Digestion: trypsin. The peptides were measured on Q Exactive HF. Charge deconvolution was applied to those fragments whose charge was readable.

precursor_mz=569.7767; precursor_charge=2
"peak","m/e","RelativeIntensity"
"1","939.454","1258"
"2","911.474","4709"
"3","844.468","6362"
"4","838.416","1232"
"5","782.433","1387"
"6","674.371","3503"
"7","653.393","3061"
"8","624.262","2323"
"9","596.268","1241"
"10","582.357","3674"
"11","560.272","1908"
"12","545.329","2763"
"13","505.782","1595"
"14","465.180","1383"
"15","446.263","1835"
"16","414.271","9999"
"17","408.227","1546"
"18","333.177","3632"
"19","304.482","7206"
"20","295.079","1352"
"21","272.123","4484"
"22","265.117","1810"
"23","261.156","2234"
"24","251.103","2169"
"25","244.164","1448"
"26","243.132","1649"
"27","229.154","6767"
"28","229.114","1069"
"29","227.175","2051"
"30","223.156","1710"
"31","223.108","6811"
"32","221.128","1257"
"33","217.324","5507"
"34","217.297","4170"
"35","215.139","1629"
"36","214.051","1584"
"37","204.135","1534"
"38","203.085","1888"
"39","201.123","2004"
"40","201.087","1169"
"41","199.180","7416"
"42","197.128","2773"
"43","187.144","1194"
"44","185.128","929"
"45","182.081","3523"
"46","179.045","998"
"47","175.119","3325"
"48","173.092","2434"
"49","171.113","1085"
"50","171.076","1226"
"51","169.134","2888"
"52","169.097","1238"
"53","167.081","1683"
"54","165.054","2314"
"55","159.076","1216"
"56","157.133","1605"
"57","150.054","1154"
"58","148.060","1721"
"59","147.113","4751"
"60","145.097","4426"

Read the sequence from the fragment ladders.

Precursor m/z 569.7767, charge 2+, neutral mass 1137.539 Da.

The y-ion series, read from the C-terminus, with a start of 19.018 (water plus a proton):
y1 147.113: +128.095 = K
y? 333.177: +186.064 = a gap that fits W, or A + D, or E + G (order open)
y? 446.263: +113.086 = L/I
y? 545.329: +99.066 = V
y? 674.371: +129.042 = E
y? 844.468: +170.097 = a gap that fits A + V, or G + L/I (order open)
Last y -> MH+ (whole peptide): 294.08 = possibly M(+15.99) + M(+15.99)

The b ladder begins at 1.007 (a proton) and is read from the N-terminus:
b2 295.079: +294.072 = possibly M(+15.99) + M(+15.99)
b4 465.180: +170.101 = a gap that fits A + V, or G + L/I (order open)

Putting the steps together: {294.072}{170.101}EVL{186.064}K. This is not a full sequence. L is written for L/I.

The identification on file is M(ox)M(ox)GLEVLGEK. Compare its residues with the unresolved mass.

294.072: M(ox)M(ox), 294.071 by calculation
170.101: GL, 170.106 by calculation
186.064: GE, 186.064 by calculation
Its calculated mass is 1137.541 Da, and the precursor gives 1137.539.

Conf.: 0.99
Fragment assignments: [(147.113, "y1"), (333.177, "y3"), (446.263, "y4"), (545.329, "y5"), (674.371, "y6"), (844.468, "y8"), (295.079, "b2"), (465.180, "b4")]